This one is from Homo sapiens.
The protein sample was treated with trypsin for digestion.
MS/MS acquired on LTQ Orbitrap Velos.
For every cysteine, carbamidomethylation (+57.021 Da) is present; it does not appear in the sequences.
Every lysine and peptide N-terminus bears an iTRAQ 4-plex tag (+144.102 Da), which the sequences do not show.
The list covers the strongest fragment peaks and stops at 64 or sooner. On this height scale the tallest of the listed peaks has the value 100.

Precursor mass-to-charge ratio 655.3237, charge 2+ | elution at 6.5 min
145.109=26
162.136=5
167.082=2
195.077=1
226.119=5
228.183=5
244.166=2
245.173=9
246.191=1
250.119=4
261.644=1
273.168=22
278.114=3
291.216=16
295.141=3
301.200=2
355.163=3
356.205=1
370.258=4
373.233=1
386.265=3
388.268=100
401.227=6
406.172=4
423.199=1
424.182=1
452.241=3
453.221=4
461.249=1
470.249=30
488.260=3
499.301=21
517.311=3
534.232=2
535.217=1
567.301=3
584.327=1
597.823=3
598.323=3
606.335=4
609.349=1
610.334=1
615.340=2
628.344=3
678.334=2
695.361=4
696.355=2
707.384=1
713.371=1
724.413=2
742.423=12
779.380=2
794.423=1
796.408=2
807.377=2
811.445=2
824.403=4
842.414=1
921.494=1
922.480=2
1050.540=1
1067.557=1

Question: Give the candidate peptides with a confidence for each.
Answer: QQS(+79.97)PQEPK
Confidence: confident

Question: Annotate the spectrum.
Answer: {"291.216": "y1+", "388.268": "y2+", "517.311": "y3+", "742.423": "y5+", "273.168": "b1+", "401.227": "b2+", "370.258": "y2-H2O+", "499.301": "y3-H2O+", "628.344": "y4-NH3+", "724.413": "y5-H2O+", "811.445": "y6-H3PO4+", "470.249": "b3-H3PO4+", "567.301": "b4-H3PO4+", "695.361": "b5-H3PO4+", "824.403": "b6-H3PO4+", "245.173": "a1+", "373.233": "a2+", "606.335": "precursor-H3PO4++", "226.119": "PQ internal", "355.163": "PQE internal", "145.109": "tag ion"}

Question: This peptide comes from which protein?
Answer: LIM domain and actin-binding protein 1 (LIMA1, Q9UHB6), residues 696 to 703.